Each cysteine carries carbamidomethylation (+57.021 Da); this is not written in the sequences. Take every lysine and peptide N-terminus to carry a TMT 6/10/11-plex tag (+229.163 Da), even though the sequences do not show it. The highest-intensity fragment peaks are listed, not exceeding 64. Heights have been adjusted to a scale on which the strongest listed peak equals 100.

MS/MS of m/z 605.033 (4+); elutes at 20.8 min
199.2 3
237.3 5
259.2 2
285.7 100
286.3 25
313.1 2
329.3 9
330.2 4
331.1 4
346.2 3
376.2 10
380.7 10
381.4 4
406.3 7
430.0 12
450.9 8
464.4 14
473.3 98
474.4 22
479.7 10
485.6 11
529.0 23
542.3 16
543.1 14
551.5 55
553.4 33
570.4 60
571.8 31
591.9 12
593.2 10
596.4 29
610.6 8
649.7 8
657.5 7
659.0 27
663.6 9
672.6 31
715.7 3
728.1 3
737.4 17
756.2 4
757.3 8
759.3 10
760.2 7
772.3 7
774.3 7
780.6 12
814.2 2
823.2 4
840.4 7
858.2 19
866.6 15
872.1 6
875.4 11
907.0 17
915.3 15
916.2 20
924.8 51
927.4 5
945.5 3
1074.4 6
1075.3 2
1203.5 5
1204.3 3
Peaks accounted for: 376.2 = y1 | 473.3 = y2 | 237.3 = y2^2 | 570.4 = y3 | 285.7 = y3^2 | 657.5 = y4 | 329.3 = y4^2 | 772.3 = y5 | 450.9 = y6^2 | 551.5 = y8^2 | 672.6 = y10^2 | 737.4 = y11^2 | 780.6 = y12^2 | 757.3 = b5 | 858.2 = b6 | 945.5 = b7 | 1074.4 = b8 | 1203.5 = b9 | 659.0 = b10^2 | 715.7 = b11^2 | 759.3 = b12^2 | 924.8 = b15^2 | 840.4 = b6-H2O | 927.4 = b7-H2O | 553.4 = b9-H3PO4^2 | 593.2 = b9-H2O^2 | 774.3 = b13-H3PO4^2 | 875.4 = b15-H3PO4^2 | 915.3 = b15-H2O^2 | 474.4 = y2 iso1 | 1075.3 = b8 iso1
Proposed peptide: SAS(+79.97)SDTSEELNSQDSPPK [45%]; else SASS(+79.97)DTSEELNSQDSPPK [40%]; else S(+79.97)ASSDTSEELNSQDSPPK [15%]
Protein match: Na(+)/H(+) exchange regulatory cofactor NHE-RF1 (NHERF1, O14745)

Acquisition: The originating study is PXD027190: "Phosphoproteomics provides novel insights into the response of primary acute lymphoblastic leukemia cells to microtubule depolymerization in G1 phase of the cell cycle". Sample origin: Homo sapiens. Sample conditions: strain: ALL-5 primary acute lymphoblastic leukemia cells; material: cells (G1 phase, elutriated); health: acute lymphoblastic leukemia; medium: Iscove's Modified Dulbecco's Medium with supplements; extract: phosphopeptide enriched (TiO2 and Fe-NTA). Digestion enzyme: trypsin. The mass spectrometer was Orbitrap Fusion Lumos. MS2 resolution: low (0.5 m/z tolerance).